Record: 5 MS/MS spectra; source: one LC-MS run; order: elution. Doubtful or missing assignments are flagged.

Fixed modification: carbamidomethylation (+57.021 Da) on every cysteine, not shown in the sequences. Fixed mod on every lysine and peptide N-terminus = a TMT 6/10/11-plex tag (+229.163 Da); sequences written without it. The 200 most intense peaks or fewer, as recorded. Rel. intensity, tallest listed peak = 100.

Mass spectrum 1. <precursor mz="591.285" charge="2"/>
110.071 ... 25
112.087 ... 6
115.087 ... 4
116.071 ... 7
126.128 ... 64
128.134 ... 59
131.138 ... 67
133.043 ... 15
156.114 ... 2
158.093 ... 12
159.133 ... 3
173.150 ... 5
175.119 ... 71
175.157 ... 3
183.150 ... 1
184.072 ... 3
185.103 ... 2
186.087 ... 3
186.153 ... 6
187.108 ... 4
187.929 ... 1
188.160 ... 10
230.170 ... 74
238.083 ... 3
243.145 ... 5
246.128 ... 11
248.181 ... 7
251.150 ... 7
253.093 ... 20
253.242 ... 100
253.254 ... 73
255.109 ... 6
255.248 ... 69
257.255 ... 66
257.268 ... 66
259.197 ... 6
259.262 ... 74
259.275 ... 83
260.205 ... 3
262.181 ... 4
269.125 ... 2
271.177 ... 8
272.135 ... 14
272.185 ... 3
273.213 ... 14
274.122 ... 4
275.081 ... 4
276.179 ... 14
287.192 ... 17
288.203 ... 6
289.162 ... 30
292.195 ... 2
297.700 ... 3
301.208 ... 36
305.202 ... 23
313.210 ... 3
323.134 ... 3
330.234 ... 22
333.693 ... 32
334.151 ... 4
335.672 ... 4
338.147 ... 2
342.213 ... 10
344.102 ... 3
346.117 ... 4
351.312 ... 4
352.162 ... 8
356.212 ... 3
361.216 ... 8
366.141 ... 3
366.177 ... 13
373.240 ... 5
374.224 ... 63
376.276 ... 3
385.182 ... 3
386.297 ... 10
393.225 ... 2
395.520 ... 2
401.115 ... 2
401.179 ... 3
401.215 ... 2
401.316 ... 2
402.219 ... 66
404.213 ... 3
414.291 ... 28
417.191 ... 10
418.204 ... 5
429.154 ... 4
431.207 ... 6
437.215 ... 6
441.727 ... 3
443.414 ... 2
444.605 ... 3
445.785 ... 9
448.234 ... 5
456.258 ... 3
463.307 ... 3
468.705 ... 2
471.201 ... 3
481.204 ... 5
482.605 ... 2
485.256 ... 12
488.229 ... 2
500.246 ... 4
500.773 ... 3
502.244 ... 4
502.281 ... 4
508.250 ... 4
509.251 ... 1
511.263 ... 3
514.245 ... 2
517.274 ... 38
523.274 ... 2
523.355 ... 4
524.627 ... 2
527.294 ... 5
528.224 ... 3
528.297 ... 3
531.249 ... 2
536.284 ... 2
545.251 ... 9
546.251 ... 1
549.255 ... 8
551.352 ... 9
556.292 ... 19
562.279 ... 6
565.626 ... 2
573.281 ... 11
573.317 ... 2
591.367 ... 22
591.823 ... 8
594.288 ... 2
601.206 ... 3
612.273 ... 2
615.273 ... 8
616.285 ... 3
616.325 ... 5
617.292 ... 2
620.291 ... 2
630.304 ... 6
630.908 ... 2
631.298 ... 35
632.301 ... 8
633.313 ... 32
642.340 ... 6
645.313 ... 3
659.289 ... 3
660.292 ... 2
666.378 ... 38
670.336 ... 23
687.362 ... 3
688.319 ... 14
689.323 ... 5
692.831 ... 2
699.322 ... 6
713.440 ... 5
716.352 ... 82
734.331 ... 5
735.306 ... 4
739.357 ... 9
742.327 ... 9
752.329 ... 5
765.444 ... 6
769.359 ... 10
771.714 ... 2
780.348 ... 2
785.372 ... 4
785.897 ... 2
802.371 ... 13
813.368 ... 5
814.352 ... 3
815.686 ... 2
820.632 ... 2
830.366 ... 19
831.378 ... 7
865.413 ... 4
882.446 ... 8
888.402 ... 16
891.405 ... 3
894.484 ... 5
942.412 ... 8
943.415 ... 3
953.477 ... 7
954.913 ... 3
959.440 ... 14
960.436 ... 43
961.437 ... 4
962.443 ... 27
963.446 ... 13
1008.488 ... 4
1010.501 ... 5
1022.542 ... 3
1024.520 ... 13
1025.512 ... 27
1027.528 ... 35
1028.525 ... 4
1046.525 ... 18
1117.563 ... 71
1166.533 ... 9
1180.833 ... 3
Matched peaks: 175.119: y(1) +R | 288.203: y(2) +I | 448.234: y(3) +C | 562.279: y(4) +N | 633.313: y(5) +A | 780.348: y(6) +M(+15.99) | 287.192: b(1) +G | 402.219: b(2) +N(+0.98) | 549.255: b(3) +M(+15.99) | 620.291: b(4) +A | 734.331: b(5) +N | 158.093: y(1)-NH3 | 271.177: y(2)-NH3 | 431.207: y(3)-NH3 | 545.251: y(4)-NH3 | 616.285: y(5)-NH3 | 716.352: y(6)-CH4SO | 831.378: y(7)-CH4SO | 485.256: b(3)-CH4SO | 531.249: b(3)-H2O | 556.292: b(4)-CH4SO | 670.336: b(5)-CH4SO | 830.366: b(6)-CH4SO | 259.197: a(1) | 374.224: a(2) | 112.087: R-NH3 immonium | 133.043: C(cam) immonium | 230.170: whole tag | 126.128: reporter ion | 128.134: reporter ion | 131.138: reporter ion | 546.251: y(4)-NH3 13C | 617.292: y(5)-NH3 13C
Call: GN(+0.98)M(+15.99)ANCIR (confidence 0.99)
Modified residues: deamidation on N2 and oxidation on M3
Calculated mass: 1180.5532 Da
Organism: Mytilus galloprovincialis
Measured neutral mass: 1180.555 Da

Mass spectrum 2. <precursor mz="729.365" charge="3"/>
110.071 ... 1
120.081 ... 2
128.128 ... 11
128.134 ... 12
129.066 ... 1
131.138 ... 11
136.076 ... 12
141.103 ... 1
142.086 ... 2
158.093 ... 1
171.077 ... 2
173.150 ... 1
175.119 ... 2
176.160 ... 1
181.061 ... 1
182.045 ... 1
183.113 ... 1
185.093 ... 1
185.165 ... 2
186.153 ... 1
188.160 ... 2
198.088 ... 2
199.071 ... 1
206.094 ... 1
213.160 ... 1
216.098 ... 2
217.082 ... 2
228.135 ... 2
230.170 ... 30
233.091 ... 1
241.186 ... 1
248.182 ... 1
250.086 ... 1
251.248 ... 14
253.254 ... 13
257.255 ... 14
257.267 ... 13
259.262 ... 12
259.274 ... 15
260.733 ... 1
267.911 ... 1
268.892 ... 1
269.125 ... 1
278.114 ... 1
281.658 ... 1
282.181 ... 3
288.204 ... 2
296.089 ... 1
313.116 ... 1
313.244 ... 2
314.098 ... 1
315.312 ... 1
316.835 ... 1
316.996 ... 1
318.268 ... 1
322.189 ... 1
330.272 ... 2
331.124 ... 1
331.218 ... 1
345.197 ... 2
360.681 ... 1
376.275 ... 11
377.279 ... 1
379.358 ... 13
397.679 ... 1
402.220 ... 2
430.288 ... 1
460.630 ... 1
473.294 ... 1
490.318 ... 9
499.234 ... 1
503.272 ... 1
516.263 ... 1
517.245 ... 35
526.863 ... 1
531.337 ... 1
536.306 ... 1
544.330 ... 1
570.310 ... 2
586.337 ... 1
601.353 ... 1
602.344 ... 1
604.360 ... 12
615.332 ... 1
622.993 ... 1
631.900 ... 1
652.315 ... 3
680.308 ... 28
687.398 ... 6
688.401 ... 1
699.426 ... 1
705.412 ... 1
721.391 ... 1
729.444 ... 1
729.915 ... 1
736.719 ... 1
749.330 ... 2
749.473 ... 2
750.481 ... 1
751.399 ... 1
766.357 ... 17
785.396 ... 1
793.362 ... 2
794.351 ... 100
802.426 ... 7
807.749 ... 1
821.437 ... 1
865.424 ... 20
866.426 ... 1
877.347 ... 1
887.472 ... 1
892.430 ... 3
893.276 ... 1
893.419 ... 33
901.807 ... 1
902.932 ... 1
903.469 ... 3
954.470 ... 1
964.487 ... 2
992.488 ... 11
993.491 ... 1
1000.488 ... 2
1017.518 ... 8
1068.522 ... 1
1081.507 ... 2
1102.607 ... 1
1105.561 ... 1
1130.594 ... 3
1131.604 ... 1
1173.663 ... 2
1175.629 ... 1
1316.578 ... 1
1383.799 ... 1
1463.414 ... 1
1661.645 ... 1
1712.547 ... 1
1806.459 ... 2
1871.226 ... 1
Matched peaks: 376.275: y(1) +K | 490.318: y(2) +N | 604.360: y(3) +N | 751.399: y(4) +M(+15.99) | 1081.507: y(7) +NTD | 345.197: b(1) +N(+0.98) | 402.220: b(2) +G | 517.245: b(3) +D | 680.308: b(4) +Y | 794.351: b(5) +N | 893.419: b(6) +V | 992.488: b(7) +V | 473.294: y(2)-NH3 | 687.398: y(4)-CH4SO | 802.426: y(5)-CH4SO | 903.469: y(6)-CH4SO | 1017.518: y(7)-CH4SO | 1130.594: y(8)-CH4SO | 499.234: b(3)-H2O | 652.315: a(4) | 766.357: a(5) | 865.424: a(6) | 964.487: a(7) | 185.165: internal-VI-CO | 198.088: internal-NT-H2O | 199.071: internal-TD-H2O | 213.160: internal-VI | 216.098: internal-NT | 217.082: internal-TD | 228.135: internal-IN | 278.114: internal-YN | 313.116: internal-NTD-H2O | 331.124: internal-NTD | 136.076: Y immonium | 230.170: whole tag | 128.128: reporter ion | 128.134: reporter ion | 131.138: reporter ion | 377.279: y(1) 13C | 688.401: y(4)-CH4SO 13C | 866.426: a(6) 13C | 993.491: b(7) 13C | 1131.604: y(8)-CH4SO 13C
Call: N(+0.98)GDYNVVINTDM(+15.99)NNK (confidence 0.99)
Modified residues: deamidation on N1 and oxidation on M12
Calculated mass: 2185.0727 Da
Organism: Mytilus galloprovincialis
Measured neutral mass: 2185.073 Da

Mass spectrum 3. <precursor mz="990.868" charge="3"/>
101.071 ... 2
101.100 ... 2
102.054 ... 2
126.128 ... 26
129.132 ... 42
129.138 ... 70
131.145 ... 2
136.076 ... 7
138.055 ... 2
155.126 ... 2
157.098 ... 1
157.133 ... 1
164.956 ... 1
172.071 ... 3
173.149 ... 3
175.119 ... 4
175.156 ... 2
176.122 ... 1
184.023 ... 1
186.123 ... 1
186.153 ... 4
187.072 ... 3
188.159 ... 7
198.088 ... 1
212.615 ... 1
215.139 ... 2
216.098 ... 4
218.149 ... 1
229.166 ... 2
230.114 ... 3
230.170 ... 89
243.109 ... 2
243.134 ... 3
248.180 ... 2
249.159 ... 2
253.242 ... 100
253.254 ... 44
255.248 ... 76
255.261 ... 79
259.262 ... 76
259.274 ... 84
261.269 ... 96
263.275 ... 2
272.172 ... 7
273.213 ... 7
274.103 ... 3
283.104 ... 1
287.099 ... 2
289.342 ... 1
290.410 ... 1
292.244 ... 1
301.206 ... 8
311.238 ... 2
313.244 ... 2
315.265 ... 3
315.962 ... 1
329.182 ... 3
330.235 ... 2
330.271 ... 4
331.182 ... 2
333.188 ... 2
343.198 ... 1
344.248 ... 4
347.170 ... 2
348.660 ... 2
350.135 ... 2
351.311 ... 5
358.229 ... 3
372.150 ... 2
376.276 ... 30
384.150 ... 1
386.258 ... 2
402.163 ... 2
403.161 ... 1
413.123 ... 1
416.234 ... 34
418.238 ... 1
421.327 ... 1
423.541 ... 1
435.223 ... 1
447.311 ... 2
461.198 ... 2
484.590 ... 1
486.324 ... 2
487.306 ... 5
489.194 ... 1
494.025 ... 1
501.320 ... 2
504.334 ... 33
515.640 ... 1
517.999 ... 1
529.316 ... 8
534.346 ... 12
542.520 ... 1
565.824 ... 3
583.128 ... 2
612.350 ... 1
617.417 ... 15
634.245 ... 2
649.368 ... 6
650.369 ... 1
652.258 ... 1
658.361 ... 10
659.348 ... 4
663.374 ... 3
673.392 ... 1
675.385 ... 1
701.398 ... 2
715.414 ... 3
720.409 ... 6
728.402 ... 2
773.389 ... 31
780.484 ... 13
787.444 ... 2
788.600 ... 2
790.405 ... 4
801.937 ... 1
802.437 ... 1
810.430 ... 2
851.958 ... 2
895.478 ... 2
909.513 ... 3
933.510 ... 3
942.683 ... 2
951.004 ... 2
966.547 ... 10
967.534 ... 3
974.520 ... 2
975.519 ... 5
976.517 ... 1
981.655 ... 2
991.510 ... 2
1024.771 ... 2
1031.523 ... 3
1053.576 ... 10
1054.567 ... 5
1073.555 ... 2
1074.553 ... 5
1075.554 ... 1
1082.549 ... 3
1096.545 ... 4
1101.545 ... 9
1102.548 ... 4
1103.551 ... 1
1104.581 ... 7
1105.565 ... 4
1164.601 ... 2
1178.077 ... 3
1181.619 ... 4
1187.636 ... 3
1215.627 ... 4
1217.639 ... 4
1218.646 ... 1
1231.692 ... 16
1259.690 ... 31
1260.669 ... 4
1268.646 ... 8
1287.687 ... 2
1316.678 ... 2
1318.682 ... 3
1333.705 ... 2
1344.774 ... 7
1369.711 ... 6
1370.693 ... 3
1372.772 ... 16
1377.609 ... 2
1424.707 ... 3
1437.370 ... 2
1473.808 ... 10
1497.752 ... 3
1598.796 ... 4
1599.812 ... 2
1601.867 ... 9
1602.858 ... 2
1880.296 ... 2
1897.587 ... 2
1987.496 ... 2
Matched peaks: none made
Call: unidentified
Measured neutral mass: 2969.582 Da

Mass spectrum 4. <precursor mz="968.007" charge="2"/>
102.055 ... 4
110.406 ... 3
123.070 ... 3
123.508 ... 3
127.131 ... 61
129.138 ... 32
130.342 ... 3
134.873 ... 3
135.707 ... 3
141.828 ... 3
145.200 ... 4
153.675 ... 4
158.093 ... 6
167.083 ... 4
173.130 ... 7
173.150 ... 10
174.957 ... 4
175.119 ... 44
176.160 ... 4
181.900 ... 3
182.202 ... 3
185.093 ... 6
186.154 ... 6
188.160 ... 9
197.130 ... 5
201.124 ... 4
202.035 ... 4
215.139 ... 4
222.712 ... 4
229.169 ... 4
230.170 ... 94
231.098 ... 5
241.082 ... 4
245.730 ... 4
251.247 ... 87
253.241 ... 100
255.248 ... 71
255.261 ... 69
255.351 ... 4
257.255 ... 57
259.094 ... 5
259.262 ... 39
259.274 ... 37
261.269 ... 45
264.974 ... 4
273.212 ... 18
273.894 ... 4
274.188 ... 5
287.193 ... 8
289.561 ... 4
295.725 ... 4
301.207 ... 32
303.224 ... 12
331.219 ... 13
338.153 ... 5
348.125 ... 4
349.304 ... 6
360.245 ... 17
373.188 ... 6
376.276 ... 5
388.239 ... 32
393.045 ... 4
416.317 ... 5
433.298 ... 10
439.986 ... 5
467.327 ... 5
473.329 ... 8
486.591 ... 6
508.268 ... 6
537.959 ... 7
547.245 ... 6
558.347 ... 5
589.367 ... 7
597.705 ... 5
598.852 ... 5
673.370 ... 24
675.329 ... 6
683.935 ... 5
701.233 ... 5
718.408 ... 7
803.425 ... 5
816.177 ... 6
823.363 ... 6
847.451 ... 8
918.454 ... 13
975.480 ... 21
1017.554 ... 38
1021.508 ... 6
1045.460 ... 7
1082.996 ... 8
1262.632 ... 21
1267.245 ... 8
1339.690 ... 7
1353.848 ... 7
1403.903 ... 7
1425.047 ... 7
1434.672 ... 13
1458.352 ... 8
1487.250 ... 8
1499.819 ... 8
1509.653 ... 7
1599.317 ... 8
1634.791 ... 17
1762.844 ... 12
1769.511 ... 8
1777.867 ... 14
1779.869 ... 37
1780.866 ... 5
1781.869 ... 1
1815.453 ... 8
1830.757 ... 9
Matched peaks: 175.119: y(1) +R | 274.188: y(2) +V | 589.367: y(5) +ITT | 718.408: y(6) +E | 847.451: y(7) +E | 1017.554: y(9) +GI | 1262.632: y(11) +MN | 1434.672: y(13) +GN(+0.98) | 1634.791: y(15) +SI | 301.207: b(1) +A | 388.239: b(2) +S | 558.347: b(4) +IG | 673.370: b(5) +N(+0.98) | 918.454: b(7) +MN | 975.480: b(8) +G | 158.093: y(1)-NH3 | 273.212: a(1) | 360.245: a(2) | 473.329: a(3) | 102.055: E immonium | 230.170: whole tag | 127.131: reporter ion | 129.138: reporter ion
Call: ASIGN(+0.98)MNGIEEITTVR (confidence 0.85) or ASIGNMN(+0.98)GIEEITTVR (confidence 0.15)
Localization is not certain.
Modified residues: deamidation on N5
Calculated mass: 1933.9982 Da
Organism: Mytilus galloprovincialis
Measured neutral mass: 1933.999 Da

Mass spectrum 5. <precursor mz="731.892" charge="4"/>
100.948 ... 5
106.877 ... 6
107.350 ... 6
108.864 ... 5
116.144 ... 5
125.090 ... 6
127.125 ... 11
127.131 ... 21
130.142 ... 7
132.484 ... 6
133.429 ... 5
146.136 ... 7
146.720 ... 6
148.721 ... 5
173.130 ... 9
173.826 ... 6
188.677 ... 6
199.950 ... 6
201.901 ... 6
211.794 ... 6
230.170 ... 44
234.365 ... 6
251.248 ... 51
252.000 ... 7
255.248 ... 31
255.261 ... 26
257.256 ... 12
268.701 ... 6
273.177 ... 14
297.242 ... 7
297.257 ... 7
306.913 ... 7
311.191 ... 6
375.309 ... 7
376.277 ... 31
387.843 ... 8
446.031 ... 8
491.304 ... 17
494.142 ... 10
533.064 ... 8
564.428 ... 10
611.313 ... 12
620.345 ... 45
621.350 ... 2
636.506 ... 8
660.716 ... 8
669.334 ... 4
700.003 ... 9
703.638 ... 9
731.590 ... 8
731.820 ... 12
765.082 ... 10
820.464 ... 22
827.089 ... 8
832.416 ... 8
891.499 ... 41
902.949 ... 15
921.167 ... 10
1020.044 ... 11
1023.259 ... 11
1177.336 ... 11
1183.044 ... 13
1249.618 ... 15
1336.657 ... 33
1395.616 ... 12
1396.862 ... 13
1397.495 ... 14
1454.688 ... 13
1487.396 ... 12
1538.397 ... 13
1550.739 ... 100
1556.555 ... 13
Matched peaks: 376.277: y(1) +K | 491.304: y(2) +D | 620.345: y(3) +E | 820.464: y(5) +SI | 891.499: y(6) +A | 611.313: b(6) 2+ | 1336.657: b(7) +D | 1550.739: b(9) +VD | 832.416: b(10) 2+ +I | 230.170: whole tag | 127.125: reporter ion | 127.131: reporter ion | 130.142: reporter ion | 621.350: y(3) 13C
Call: TKECEN(+0.98)DVDIASIVASIEDK (confidence 0.85)
Modified residues: deamidation on N6
Calculated mass: 2923.5305 Da
Organism: Mytilus galloprovincialis
Measured neutral mass: 2923.539 Da

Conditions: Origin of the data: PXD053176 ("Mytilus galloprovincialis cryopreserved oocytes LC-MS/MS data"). Source organism: Mytilus galloprovincialis. The sample: material: oocytes; multiplexed conditions: seawater control, DMSO 1.5 M, ethylene glycol 1.5 M, each cryoprotectant with flash freezing or monitored slow freezing; fraction: 3. Protease: trypsin. Instrument: LTQ Orbitrap Elite.